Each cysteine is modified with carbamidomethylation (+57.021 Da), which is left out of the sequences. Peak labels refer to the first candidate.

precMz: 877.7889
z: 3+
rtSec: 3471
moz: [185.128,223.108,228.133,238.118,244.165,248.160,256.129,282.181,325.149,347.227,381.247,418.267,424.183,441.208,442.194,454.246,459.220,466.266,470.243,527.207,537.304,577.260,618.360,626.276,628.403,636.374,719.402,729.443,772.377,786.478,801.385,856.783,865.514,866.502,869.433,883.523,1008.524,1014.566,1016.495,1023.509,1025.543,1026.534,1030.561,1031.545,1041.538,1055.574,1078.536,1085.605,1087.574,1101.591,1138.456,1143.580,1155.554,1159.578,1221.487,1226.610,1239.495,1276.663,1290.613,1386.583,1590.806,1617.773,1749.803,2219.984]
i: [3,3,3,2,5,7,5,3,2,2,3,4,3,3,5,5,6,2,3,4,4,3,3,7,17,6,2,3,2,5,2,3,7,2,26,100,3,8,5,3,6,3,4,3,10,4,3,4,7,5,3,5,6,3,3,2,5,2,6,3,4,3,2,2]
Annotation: int. IA (185.128); int. PGT-H2O (238.118); y2 (248.160); int. PGT (256.129); int. PIA (282.181); y3 (347.227); int. PIAV (381.247); y4 (418.267); b5-H2O (441.208); b5-NH3 (442.194); b5 (459.220); int. PGTPI (466.266); int. PPM[Oxidation]K (470.243); int. PGTPIA (537.304); int. PGTSYA (577.260); y6 (628.403); y7 (729.443); y8 (786.478); y9-H2O (865.514); y9-NH3 (866.502); y9 (883.523); y10 (1014.566); b10-H2O (1023.509); b10 (1041.538); y11 (1085.605); y16 (1590.806); b16 (1617.773)
First choice: IGSSNPPM[Oxidation]KIPGTSYAMPGTPIAVTK
ID confidence: 90%
PTMs: oxidation on M8
Molecular formula: C116H191N29O36S2
Precursor error: +0.0 ppm
Explained intensity: 58%
Source protein: Fucose-specific lectin (SMACR_08704, A0A8S8ZP26)
Observed mass: 2630.345 Da
Residues the ladder does not order: I1-N5, P6-I10, P11-Y15, P21-I22, T25-K26

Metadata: The sample was taken from Sordaria macrospora. Sample details: strain: R19027 (wild type); genotype: wild type; genome: PRJNA391581; material: mycelium; time: 7 days; medium: BMM liquid medium; method: trypsin digestion, pH 8. Proteins were cut into peptides with trypsin.